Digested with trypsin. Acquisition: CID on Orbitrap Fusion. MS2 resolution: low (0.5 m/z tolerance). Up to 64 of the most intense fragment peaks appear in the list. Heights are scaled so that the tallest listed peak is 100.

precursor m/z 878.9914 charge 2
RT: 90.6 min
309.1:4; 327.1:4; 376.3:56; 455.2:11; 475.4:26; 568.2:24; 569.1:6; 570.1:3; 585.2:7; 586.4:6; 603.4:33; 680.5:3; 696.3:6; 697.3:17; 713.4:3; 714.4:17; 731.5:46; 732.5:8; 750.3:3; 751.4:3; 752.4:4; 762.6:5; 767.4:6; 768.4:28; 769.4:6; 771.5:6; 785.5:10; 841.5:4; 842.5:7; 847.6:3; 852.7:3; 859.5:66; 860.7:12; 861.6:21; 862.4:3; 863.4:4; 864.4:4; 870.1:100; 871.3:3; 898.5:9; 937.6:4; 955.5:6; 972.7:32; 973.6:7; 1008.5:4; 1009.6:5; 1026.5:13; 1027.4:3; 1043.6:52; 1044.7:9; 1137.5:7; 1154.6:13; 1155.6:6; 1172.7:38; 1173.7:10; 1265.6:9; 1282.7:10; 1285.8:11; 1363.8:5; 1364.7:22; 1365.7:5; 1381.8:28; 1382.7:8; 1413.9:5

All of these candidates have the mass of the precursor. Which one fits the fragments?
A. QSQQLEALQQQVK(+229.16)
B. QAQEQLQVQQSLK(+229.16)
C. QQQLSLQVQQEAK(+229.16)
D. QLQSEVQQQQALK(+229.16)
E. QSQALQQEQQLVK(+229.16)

Choose A, QSQQLEALQQQVK(+229.16). Looking at matched b and y ions, we get 20 for A, 4 for B, 6 for C, 3 for D and 7 for E.

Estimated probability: 0.99
Ions assigned:
b3-NH3+ 327.1
y1+ 376.3
b4-NH3+ 455.2
y2+ 475.4
b5-NH3+ 568.2
b5-NH3+ M+1 569.1
b5+ 585.2
y3+ 603.4
b6-H2O+ 696.3
b6-NH3+ 697.3
y4-H2O+ 713.4
b6+ 714.4
y4+ 731.5
y4+ M+1 732.5
b7-H2O+ 767.4
b7-NH3+ 768.4
b7-NH3+ M+1 769.4
y11++ 771.5
b7+ 785.5
y5-H2O+ 841.5
y5-NH3+ 842.5
y5+ 859.5
y5+ M+1 860.7
parent-H2O++ 870.1
b8+ 898.5
y6+ 972.7
y6+ M+1 973.6
b9-H2O+ 1008.5
b9-NH3+ 1009.6
b9+ 1026.5
b9+ M+1 1027.4
y7+ 1043.6
y7+ M+1 1044.7
b10-NH3+ 1137.5
b10+ 1154.6
y8+ 1172.7
y8+ M+1 1173.7
b11-NH3+ 1265.6
b11+ 1282.7
y9+ 1285.8
b12-H2O+ 1363.8
b12-NH3+ 1364.7
b12-NH3+ M+1 1365.7
b12+ 1381.8
b12+ M+1 1382.7
y10+ 1413.9